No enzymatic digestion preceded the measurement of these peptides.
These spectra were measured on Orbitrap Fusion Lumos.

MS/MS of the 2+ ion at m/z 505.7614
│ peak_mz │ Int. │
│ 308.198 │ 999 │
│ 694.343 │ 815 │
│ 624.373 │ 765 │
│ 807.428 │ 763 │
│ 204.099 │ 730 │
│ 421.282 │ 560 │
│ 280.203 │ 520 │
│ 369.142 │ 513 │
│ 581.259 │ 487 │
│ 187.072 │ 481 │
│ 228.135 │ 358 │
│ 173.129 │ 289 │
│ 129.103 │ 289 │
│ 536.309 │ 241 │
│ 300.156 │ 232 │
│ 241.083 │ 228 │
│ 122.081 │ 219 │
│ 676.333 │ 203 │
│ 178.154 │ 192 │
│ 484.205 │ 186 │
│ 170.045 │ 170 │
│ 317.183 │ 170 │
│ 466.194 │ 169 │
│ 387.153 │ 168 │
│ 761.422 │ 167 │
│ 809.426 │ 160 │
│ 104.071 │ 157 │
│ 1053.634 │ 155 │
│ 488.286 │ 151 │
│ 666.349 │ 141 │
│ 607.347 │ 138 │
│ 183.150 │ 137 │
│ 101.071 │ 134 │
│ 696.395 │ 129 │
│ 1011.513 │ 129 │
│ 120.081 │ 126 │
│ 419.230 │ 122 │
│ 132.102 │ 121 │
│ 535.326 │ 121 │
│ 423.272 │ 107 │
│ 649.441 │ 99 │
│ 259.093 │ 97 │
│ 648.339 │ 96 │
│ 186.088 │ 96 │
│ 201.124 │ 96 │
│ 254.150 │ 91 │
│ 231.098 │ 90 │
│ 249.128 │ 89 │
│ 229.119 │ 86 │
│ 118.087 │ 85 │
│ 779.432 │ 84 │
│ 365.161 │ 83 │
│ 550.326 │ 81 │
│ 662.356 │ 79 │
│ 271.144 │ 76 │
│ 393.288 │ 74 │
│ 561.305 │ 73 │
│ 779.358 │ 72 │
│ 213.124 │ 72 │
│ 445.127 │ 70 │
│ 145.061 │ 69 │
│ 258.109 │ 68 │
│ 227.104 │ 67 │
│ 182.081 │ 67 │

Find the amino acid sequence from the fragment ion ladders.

A precursor at m/z 505.7614 with charge 2+ means a neutral mass of 1009.508 Da.

y series, C-terminal end first, starting from the mass of water plus a proton (19.018):
y2 204.099: +185.081 = a gap that could be A + N, or G + Q
y3 317.183: +113.084 = L/I
y ion 624.373: +307.190 = a gap, not read here
Subtracting the last y ion from MH+: 386.14 = a gap, not read here

Stepping through the b ions from the N-terminus, beginning from a proton (1.007):
b2 259.093: +258.086 = a gap consistent with E + E
b3 387.153: +128.060 = Q
b4 484.205: +97.052 = P
b5 581.259: +97.054 = P
b6 694.343: +113.084 = L/I
b7 807.428: +113.085 = L/I
Gap from the last b ion to MH+ - H2O: 185.08 = a gap that could be A + N, or G + Q

The steps fix [258.086]QPPLL[185.081], where a mass stands for residues that they leave open. Any L could be I.

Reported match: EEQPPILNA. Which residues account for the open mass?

258.086 Da is EE, whose residues add up to 258.085.
185.081 Da is NA, whose residues add up to 185.080.
Peptide mass: 1009.508 Da (calculated).

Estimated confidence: 99%
Marked peaks:
PPI internal 308.198
b6 694.343
y6 624.373
b7 807.428
y2 204.099
PPIL internal 421.282
b3-H2O 369.142
b5 581.259
y2-NH3 187.072
LN internal 228.135
y3-NH3 300.156
b2-H2O 241.083
b6-H2O 676.333
b4 484.205
y3 317.183
b4-H2O 466.194
b3 387.153
a6 666.349
y6-NH3 607.347
imm Q 101.071
PPILN internal 535.326
b2 259.093
y2-H2O 186.088
a2 231.098
a7 779.432
EQ internal 258.109